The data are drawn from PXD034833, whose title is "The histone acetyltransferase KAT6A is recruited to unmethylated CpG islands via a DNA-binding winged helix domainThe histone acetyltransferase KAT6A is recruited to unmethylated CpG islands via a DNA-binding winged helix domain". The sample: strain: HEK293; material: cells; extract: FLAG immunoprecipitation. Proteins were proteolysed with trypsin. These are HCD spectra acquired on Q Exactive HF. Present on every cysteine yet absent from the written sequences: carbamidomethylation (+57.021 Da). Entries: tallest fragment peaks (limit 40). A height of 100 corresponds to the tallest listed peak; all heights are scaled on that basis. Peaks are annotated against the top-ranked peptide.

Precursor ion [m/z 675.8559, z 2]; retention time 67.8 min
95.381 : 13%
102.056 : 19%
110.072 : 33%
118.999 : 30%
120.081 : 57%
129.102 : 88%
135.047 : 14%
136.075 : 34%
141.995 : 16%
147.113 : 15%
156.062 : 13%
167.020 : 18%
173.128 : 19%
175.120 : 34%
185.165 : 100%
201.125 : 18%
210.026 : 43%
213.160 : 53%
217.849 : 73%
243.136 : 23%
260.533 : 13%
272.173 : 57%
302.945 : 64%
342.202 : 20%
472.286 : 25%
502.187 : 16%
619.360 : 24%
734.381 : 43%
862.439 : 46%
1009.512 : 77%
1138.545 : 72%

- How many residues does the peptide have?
  Peptide length = 11 residues.

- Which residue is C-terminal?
  It is arginine (R).

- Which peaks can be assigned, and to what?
  185.165 -> a_2+ | 1009.512 -> y_8+ | 1138.545 -> y_9+ | 120.081 -> Imm-F | 272.173 -> y_2+ | 213.160 -> b_2+ | 862.439 -> y_7+ | 734.381 -> y_6+ | 175.120 -> y_1+ | 472.286 -> y_4+ | 619.360 -> y_5+ | 243.136 -> int LE | 342.202 -> b_3+ | 102.056 -> Imm-E | 173.128 -> int TV-CO | 201.125 -> int TV

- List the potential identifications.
  VLEFQDFTVPR
Posterior probability: 99%
Could also be: none close